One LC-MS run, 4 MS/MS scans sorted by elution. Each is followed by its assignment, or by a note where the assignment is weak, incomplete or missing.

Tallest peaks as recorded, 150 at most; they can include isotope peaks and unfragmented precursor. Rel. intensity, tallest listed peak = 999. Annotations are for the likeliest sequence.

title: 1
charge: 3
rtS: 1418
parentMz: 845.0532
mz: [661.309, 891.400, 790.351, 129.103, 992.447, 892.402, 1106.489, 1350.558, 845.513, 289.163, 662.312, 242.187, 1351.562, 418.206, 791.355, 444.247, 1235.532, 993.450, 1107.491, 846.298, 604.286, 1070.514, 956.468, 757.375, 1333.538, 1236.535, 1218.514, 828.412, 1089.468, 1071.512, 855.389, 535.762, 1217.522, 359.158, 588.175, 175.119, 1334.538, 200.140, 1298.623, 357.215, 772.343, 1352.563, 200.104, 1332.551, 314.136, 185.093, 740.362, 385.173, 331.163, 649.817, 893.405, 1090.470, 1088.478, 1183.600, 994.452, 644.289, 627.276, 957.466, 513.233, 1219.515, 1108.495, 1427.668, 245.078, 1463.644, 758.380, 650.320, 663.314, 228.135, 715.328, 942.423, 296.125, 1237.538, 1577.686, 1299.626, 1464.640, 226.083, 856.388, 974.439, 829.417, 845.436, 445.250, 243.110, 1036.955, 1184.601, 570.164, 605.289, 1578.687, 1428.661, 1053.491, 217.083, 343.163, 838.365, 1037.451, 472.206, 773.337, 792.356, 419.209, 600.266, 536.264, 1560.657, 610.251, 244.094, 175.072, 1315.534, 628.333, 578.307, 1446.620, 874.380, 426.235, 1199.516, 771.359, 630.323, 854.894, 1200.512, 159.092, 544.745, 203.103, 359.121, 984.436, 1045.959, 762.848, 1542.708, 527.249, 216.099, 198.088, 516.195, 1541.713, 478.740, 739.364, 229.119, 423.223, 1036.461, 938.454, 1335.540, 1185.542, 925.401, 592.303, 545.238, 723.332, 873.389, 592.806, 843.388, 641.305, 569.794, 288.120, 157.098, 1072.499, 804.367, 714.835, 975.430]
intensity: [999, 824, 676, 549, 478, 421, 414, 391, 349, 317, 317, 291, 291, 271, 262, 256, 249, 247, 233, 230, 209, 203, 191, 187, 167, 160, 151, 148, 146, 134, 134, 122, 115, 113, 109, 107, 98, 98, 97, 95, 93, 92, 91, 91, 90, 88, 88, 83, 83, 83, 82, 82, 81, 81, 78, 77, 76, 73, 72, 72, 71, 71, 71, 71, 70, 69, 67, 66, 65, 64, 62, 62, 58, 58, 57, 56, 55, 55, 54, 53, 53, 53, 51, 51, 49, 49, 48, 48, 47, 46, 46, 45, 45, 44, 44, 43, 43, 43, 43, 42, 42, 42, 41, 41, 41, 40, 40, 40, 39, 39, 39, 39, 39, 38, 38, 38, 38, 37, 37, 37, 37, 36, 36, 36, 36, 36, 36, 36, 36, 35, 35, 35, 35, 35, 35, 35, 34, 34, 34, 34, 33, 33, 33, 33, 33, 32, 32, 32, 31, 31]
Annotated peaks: 175.119: y1; 289.163: y2; 418.206: y3; 604.286: y4; 661.309: y5; 790.351: y6; 891.400: y7; 992.447: y8; 1106.489: y9; 1235.532: y10; 1350.558: y11; 1463.644: y12; 1577.686: y13; 242.187: b2; 357.215: b3; 444.247: b4; 628.333: b6; 757.375: b7; 828.412: b8; 956.468: b9; 478.740: b9++; 1070.514: b10; 535.762: b10++; 1183.600: b11; 592.303: b11++; 1298.623: b12; 649.817: b12++; 1427.668: b13; 1541.713: b14; 771.359: b14++; 772.343: y6-H2O; 873.389: y7-H2O; 874.380: y7-NH3; 974.439: y8-H2O; 1088.478: y9-H2O; 1089.468: y9-NH3; 544.745: y9-H2O++; 545.238: y9-NH3++; 1217.522: y10-H2O; 1218.514: y10-NH3; 1332.551: y11-H2O; 1333.538: y11-NH3; 1446.620: y12-NH3; 1560.657: y13-NH3; 1036.461: y18-H2O++; 1036.955: y18-NH3++; 426.235: b4-H2O; 739.364: b7-H2O; 938.454: b9-H2O; 1053.491: b10-NH3; 527.249: b10-NH3++; 641.305: b12-NH3++; 762.848: b14-NH3++; 157.098: SP-CO internal; 185.093: SP internal; 198.088: NT-H2O internal; 200.104: AQ internal; 200.140: NL-CO internal; 203.103: TT internal; 216.099: NT internal; 217.083: SE internal; 226.083: EN-H2O internal; 228.135: NL internal; 229.119: LD internal; 243.110: QN internal; 244.094: EN internal; 245.078: DE internal; 288.120: SEA internal; 296.125: PSE-H2O internal; 314.136: PSE internal; 331.163: KN(deam)S internal; 343.163: NLD internal; 359.121: DEN internal; 385.173: PSEA internal; 472.206: NLDE internal; 513.233: PSEAQ internal; 627.276: PSEAQN internal; 159.092: imm(W); 419.209: y3 iso1; 445.250: b4 iso1; 536.264: b10++ iso1; 592.806: b11++ iso1; 605.289: y4 iso1; 650.320: b12++ iso1; 662.312: y5 iso1; 663.314: y5 iso2; 758.380: b7 iso1; 791.355: y6 iso1; 792.356: y6 iso2; 829.417: b8 iso1; 892.402: y7 iso1; 893.405: y7 iso2; 957.466: b9 iso1; 993.450: y8 iso1; 994.452: y8 iso2; 1037.451: y18-NH3++ iso1; 1071.512: b10 iso1; 1090.470: y9-NH3 iso1; 1107.491: y9 iso1; 1108.495: y9 iso2; 1184.601: b11 iso1; 1219.515: y10-NH3 iso1; 1236.535: y10 iso1; 1237.538: y10 iso2; 1299.626: b12 iso1; 1334.538: y11-NH3 iso1; 1335.540: y11-NH3 iso2; 1351.562: y11 iso1; 1352.563: y11 iso2; 1428.661: b13 iso1; 1464.640: y12 iso1; 1542.708: b14 iso1; 1578.687: y13 iso1
Peptide: IKN(deam)SPSEAQNLDENTTEGWENR
P(correct): 98%
Elemental formula: C104H161N31O43
Intensity explained: 83%
Source protein: Histone-lysine N-methyltransferase SETD5 (SETD5, Q9C0A6)
Residues the ladder does not order: I1-K2, P5-S6

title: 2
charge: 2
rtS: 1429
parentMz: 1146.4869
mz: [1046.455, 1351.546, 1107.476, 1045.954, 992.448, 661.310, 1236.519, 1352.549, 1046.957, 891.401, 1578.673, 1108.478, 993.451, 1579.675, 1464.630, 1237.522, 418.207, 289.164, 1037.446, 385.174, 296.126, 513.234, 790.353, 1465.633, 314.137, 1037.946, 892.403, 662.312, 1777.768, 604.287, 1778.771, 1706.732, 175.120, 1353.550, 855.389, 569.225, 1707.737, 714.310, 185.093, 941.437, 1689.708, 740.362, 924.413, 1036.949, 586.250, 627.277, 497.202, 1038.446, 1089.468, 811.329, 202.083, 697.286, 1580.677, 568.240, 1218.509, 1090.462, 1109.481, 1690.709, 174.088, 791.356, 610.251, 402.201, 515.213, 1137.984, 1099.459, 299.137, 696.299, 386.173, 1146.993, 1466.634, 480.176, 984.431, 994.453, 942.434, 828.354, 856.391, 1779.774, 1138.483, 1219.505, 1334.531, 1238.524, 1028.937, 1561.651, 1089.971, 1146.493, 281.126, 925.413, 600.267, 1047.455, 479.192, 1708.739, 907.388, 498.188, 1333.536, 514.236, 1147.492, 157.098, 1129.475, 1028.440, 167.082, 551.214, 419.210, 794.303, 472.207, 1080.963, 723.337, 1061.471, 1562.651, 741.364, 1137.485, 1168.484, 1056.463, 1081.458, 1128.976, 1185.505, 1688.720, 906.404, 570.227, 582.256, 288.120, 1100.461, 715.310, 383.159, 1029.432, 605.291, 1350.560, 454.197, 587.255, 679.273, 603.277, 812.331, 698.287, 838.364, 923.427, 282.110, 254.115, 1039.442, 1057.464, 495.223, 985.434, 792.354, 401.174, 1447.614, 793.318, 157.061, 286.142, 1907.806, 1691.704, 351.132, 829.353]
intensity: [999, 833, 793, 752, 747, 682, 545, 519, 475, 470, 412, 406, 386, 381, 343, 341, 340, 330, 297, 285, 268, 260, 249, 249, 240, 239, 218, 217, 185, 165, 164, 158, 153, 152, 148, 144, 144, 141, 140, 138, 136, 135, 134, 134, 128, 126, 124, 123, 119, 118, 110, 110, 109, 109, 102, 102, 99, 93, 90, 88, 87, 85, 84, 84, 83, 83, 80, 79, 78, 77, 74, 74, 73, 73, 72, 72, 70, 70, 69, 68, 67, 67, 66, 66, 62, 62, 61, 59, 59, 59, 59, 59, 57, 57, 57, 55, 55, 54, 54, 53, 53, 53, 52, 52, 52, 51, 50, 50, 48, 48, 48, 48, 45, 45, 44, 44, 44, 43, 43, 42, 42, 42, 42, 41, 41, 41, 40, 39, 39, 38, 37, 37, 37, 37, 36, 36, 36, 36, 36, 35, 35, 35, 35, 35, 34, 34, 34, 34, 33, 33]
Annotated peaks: 175.120: y1; 289.164: y2; 418.207: y3; 604.287: y4; 661.310: y5; 790.353: y6; 891.401: y7; 992.448: y8; 1107.476: y9; 1236.519: y10; 1351.546: y11; 1464.630: y12; 1578.673: y13; 1706.732: y14; 1777.768: y15; 1045.954: y18++; 1089.468: y19++; 202.083: b2; 299.137: b3; 515.213: b5; 586.250: b6; 714.310: b7; 828.354: b8; 941.437: b9; 1056.463: b10; 1185.505: b11; 1218.509: y10-H2O; 610.251: y10-NH3++; 1333.536: y11-H2O; 1334.531: y11-NH3; 1447.614: y12-NH3; 1561.651: y13-NH3; 1689.708: y14-NH3; 1036.949: y18-H2O++; 1037.446: y18-NH3++; 1080.963: y19-NH3++; 281.126: b3-H2O; 282.110: b3-NH3; 497.202: b5-H2O; 498.188: b5-NH3; 568.240: b6-H2O; 569.225: b6-NH3; 696.299: b7-H2O; 697.286: b7-NH3; 811.329: b8-NH3; 923.427: b9-H2O; 924.413: b9-NH3; 1168.484: b11-NH3; 174.088: a2; 1137.485: precursor-H2O++; 1137.984: precursor-NH3++; 1146.493: precursor++; 157.098: SP-CO internal; 167.082: SP-H2O internal; 185.093: SP internal; 288.120: SEA internal; 296.126: PSE-H2O internal; 314.137: PSE internal; 385.174: PSEA internal; 472.207: NLDE internal; 513.234: PSEAQ internal; 627.277: PSEAQN internal; 419.210: y3 iso1; 514.236: PSEAQ internal iso1; 570.227: b6-NH3 iso1; 587.255: b6 iso1; 605.291: y4 iso1; 662.312: y5 iso1; 698.287: b7-NH3 iso1; 715.310: b7 iso1; 791.356: y6 iso1; 792.354: y6 iso2; 812.331: b8-NH3 iso1; 829.353: b8 iso1; 892.403: y7 iso1; 925.413: b9-NH3 iso1; 942.434: b9 iso1; 993.451: y8 iso1; 994.453: y8 iso2; 1037.946: y18-NH3++ iso1; 1038.446: y18-NH3++ iso2; 1046.455: y18++ iso1; 1046.957: y18++ iso2; 1047.455: y18++ iso3; 1057.464: b10 iso1; 1081.458: y19-NH3++ iso1; 1089.971: y19++ iso1; 1108.478: y9 iso1; 1109.481: y9 iso2; 1138.483: precursor-NH3++ iso1; 1146.993: precursor++ iso1; 1147.492: precursor++ iso2; 1219.505: y10-H2O iso1; 1237.522: y10 iso1; 1238.524: y10 iso2; 1352.549: y11 iso1; 1353.550: y11 iso2; 1465.633: y12 iso1; 1466.634: y12 iso2; 1562.651: y13-NH3 iso1; 1579.675: y13 iso1; 1580.677: y13 iso2; 1690.709: y14-NH3 iso1; 1691.704: y14-NH3 iso2; 1707.737: y14 iso1; 1708.739: y14 iso2; 1778.771: y15 iso1; 1779.774: y15 iso2
Peptide: NSPSEAQNLDEN(deam)TTEGWENR
P(correct): 99%
Elemental formula: C92H138N28O41
Intensity explained: 89%
Source protein: Histone-lysine N-methyltransferase SETD5 (SETD5, Q9C0A6)
Residues the ladder does not order: S4-E5

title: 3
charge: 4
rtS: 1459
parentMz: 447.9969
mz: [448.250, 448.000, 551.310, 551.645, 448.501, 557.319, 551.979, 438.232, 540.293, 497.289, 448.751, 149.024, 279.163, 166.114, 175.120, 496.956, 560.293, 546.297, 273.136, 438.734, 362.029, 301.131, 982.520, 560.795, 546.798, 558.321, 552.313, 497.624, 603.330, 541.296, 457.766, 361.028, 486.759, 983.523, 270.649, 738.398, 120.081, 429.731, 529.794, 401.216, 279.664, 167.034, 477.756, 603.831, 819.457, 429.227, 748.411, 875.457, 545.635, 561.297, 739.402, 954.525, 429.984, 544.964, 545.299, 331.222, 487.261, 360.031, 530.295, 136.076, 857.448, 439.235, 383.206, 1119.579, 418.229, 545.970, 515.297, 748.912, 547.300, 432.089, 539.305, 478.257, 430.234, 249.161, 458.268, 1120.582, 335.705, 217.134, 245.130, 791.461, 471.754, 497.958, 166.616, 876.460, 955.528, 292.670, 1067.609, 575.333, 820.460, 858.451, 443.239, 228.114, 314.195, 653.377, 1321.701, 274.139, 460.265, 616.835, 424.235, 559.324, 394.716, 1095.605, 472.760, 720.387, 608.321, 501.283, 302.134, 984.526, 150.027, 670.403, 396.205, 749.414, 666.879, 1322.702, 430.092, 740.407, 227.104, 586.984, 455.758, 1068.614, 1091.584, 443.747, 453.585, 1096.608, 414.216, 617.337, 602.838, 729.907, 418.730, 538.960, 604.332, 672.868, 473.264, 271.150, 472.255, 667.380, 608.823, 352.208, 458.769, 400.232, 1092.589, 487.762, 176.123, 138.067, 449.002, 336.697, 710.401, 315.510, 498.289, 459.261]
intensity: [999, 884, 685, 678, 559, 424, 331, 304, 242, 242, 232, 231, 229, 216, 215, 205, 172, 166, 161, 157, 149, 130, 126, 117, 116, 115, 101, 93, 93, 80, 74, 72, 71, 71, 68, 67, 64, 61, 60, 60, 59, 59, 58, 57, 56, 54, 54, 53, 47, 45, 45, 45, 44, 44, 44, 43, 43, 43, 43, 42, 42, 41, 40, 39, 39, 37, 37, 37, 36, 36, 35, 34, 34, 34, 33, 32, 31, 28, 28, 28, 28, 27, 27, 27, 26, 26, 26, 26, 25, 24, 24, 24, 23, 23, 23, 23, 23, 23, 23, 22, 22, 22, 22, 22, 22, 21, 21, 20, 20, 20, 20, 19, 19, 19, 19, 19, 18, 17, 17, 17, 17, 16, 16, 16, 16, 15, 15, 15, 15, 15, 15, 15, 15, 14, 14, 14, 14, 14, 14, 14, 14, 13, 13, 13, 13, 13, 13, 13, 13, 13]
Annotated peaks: 175.120: y1; 331.222: y2; 166.114: y2++; 460.265: y3; 557.319: y4; 279.163: y4++; 670.403: y5; 335.705: y5++; 457.766: y7++; 501.283: y8++; 529.794: y9++; 603.330: y10++; 459.261: y11+++; 496.956: y12+++; 551.310: y13+++; 301.131: b2; 414.216: b3; 292.670: b4++; 394.716: b6++; 875.457: b7; 438.232: b7++; 486.759: b8++; 1119.579: b9; 560.293: b9++; 616.835: b10++; 538.960: b13+++; 314.195: y2-NH3; 443.239: y3-NH3; 539.305: y4-H2O; 540.293: y4-NH3; 270.649: y4-NH3++; 653.377: y5-NH3; 400.232: y6-H2O++; 396.205: b3-H2O; 857.448: b7-H2O; 429.227: b7-H2O++; 477.756: b8-H2O++; 608.321: b10-NH3++; 273.136: a2; 1091.584: a9; 443.747: precursor-NH3++++; 448.000: precursor++++; 217.134: PF-CO internal; 227.104: PE internal; 245.130: PF internal; 383.206: PER internal; 487.261: FIPE internal; 120.081: imm(F); 136.076: imm(Y); 166.616: y2++ iso1; 176.123: y1 iso1; 271.150: y4-NH3++ iso1; 274.139: a2 iso1; 279.664: y4++ iso1; 302.134: b2 iso1; 438.734: b7++ iso1; 439.235: b7++ iso2; 448.250: precursor++++ iso1; 448.501: precursor++++ iso2; 448.751: precursor++++ iso3; 458.268: y7++ iso1; 458.769: y7++ iso2; 478.257: b8-H2O++ iso1; 497.289: y12+++ iso1; 497.624: y12+++ iso2; 497.958: y12+++ iso3; 530.295: y9++ iso1; 541.296: y4-NH3 iso1; 551.645: y13+++ iso1; 551.979: y13+++ iso2; 552.313: y13+++ iso3; 558.321: y4 iso1; 559.324: y4 iso2; 560.795: b9++ iso1; 561.297: b9++ iso2; 603.831: y10++ iso1; 604.332: y10++ iso2; 608.823: b10-NH3++ iso1; 617.337: b10++ iso1; 858.451: b7-H2O iso1; 876.460: b7 iso1; 1092.589: a9 iso1; 1120.582: b9 iso1
Peptide: HYIR(me)FGSPFIPERR
P(correct): 90%
Elemental formula: C84H125N25O19
Intensity explained: 78%
Source protein: Histone-lysine N-methyltransferase SETD5 (SETD5, Q9C0A6)
Residues the ladder does not order: none

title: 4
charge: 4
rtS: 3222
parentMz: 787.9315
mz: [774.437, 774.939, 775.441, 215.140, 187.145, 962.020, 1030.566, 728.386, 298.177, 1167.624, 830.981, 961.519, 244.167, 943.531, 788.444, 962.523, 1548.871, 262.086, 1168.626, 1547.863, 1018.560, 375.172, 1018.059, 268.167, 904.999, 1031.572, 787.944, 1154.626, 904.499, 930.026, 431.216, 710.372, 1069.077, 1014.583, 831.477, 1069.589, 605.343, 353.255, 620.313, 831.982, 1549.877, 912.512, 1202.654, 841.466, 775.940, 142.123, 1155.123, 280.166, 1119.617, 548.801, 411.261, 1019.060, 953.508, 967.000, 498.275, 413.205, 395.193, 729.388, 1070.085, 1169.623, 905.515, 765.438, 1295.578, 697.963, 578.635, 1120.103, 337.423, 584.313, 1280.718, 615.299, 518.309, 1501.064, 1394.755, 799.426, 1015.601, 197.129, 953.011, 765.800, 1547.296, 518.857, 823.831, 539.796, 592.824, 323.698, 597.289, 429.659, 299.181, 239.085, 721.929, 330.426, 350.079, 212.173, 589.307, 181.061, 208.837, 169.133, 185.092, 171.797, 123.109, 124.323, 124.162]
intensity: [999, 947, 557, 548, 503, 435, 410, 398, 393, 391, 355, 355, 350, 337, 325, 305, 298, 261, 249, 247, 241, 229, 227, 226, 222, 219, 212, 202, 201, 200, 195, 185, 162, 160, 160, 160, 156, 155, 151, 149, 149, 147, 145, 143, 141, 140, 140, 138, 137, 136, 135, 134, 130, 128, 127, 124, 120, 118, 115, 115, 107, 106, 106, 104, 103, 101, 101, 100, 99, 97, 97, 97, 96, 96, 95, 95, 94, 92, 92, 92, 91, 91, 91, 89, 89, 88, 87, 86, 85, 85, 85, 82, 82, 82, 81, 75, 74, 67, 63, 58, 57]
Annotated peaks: 244.167: y2; 620.313: y5; 943.531: y8; 1030.566: y9; 1167.624: y10; 584.313: y10++; 1280.718: y11; 1547.863: y14; 774.437: y14++; 830.981: y15++; 904.499: y16++; 961.519: y17++; 1018.059: y18++; 1154.626: y21++; 215.140: b2; 431.216: b4; 728.386: b7; 841.466: b8; 912.512: b9; 765.438: y14-H2O++; 953.011: y17-NH3++; 1202.654: y22-NH3++; 197.129: b2-H2O; 298.177: b3-H2O; 413.205: b4-H2O; 710.372: b7-H2O; 187.145: a2; 185.092: SP internal; 262.086: NM(ox) internal; 268.167: LPG internal; 375.172: LNM(ox) internal; 411.261: PTVL internal; 498.275: PLIC(pam) internal; 518.309: PGLIH internal; 605.343: PGLIHS internal; 299.181: b3-H2O iso1; 729.388: b7 iso1; 774.939: y14++ iso1; 775.441: y14++ iso2; 775.940: y14++ iso3; 831.477: y15++ iso1; 831.982: y15++ iso2; 904.999: y16++ iso1; 953.508: y17-NH3++ iso1; 962.020: y17++ iso1; 962.523: y17++ iso2; 1018.560: y18++ iso1; 1019.060: y18++ iso2; 1031.572: y9 iso1; 1155.123: y21++ iso1; 1168.626: y10 iso1; 1169.623: y10 iso2; 1548.871: y14 iso1; 1549.877: y14 iso2
Peptide: ITTDPTVLATTLNM(ox)LPGLIHSPLIC(pam)TTPK
P(correct): 70%
Alternatives: other (30%)

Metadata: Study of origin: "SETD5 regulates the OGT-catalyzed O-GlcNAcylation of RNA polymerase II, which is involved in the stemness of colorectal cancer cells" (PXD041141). Source species: Homo sapiens. The sample: strain: HEK293T; material: cells, anti-FLAG immunoprecipitate (SETD5 gel band); genotype: Flag-SETD5 and OGT overexpression; treatment: Thiamet-G (OGA inhibitor); extract: anti-FLAG immunoprecipitation, in-gel tryptic digest. The proteins had been digested by trypsin. Instrument = Orbitrap Fusion Lumos; fragmentation = HCD.